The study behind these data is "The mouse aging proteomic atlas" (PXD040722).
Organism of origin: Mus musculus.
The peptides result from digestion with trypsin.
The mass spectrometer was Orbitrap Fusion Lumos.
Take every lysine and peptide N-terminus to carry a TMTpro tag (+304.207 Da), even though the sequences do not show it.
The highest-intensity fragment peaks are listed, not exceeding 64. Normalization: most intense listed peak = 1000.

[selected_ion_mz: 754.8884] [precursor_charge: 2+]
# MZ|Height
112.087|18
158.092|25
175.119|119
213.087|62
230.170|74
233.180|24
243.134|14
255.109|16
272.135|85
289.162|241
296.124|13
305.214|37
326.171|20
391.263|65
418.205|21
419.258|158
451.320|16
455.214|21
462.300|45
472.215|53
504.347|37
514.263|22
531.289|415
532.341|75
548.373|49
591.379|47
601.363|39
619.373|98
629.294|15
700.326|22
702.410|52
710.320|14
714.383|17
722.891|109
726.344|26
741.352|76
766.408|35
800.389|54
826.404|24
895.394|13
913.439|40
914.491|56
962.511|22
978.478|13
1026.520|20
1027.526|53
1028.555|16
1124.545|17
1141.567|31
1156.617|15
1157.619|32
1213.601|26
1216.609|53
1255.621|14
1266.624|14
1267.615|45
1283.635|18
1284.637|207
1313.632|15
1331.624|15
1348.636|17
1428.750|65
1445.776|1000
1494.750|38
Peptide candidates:
#1 NLSM[Oxidation]PDLENR (confidence 0.99)
Matched intensity: 46%; Backbone bonds with an ion: 8 of 9; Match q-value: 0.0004; Protein match: Beta-2-syntrophin (Sntb2, Q61235); Location: 236-245; Taxon: Mus musculus; Measured neutral mass: 1507.762 Da; Residues whose order the peaks leave open: P5-D6
Peak annotations: [(112.087, "immonium R-NH3"), (158.092, "y1-NH3"), (175.119, "y1"), (272.135, "y2-NH3"), (289.162, "y2"), (305.214, "cleaved tag"), (326.171, "int PDL"), (391.263, "a1"), (418.205, "y3"), (419.258, "b1"), (455.214, "int PDLE"), (504.347, "a2"), (514.263, "y4-NH3"), (531.289, "y4"), (532.341, "b2"), (591.379, "a3"), (601.363, "b3-H2O"), (619.373, "b3"), (629.294, "y5-NH3"), (702.410, "b4-CH4SO"), (722.891, "prec-CH4SO++"), (726.344, "y6-NH3"), (766.408, "b4"), (826.404, "y7-CH4SO"), (913.439, "y8-CH4SO"), (914.491, "b6-CH4SO"), (1026.520, "y9-CH4SO"), (1156.617, "b8-CH4SO")]